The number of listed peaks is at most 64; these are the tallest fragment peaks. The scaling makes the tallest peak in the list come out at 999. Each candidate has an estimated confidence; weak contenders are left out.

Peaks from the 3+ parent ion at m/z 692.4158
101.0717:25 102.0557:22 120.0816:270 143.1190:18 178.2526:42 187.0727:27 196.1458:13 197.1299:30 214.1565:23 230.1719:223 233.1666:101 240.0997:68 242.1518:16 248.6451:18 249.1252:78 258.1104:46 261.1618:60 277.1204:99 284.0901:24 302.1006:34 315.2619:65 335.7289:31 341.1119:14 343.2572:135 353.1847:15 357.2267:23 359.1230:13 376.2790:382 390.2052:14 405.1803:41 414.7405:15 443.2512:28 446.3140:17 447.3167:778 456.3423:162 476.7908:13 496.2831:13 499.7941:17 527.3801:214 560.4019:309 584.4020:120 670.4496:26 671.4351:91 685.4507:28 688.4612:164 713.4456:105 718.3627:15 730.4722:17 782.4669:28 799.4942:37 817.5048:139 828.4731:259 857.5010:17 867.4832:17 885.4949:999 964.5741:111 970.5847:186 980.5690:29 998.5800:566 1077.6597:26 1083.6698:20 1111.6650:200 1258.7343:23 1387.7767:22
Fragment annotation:
101.0717  Imm-Q
102.0557  Imm-E
120.0816  Imm-F
187.0727  int(GE)
214.1565  int(QL-CO)
230.1719  intact tag
233.1666  int(LF-CO)
240.0997  int(EQ-H2O)
242.1518  int(QL)
249.1252  int(FE-CO)
258.1104  int(EQ)
261.1618  int(LF)
277.1204  int(FE)
284.0901  int(GED-H2O)
302.1006  int(GED)
315.2619  a1
343.2572  b1
359.1230  int(GEDG)
376.2790  y1
390.2052  int(LFE)
405.1803  int(FEQ)
447.3167  y2
456.3423  b2
527.3801  b3
560.4019  y3
584.4020  b4
670.4496  y4-H2O
671.4351  y4-NH3
685.4507  a5
688.4612  y4
713.4456  b5
799.4942  y5-H2O
817.5048  y5
828.4731  b6
857.5010  a7
867.4832  b7-H2O
885.4949  b7
964.5741  y6
970.5847  a8
980.5690  b8-H2O
998.5800  b8
1077.6597  y7
1083.6698  a9
1111.6650  b9
1258.7343  b10
1387.7767  b11
Peptide matches:
- (tmt)-ILAGEDGILFEQLAK(tmt) - confident
Formula: C90[13C]8H161N19[15N]2O27
Share of listed intensity explained: 95%
Bonds covered: 14 of 14
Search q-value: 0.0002
Protein match: Peptidase U62 modulator of DNA gyrase (Dhaf_4087, B8FT80)
Residues whose order the peaks leave open: none

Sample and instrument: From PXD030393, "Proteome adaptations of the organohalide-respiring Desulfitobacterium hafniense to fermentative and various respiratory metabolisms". Sample organism: Desulfitobacterium hafniense DCB-2. The sample: strain: DCB-2; material: cells; extract: OFF-Gel peptide fraction; fraction: 01. Protein cleavage by trypsin. Measured on Orbitrap Fusion Lumos (HCD).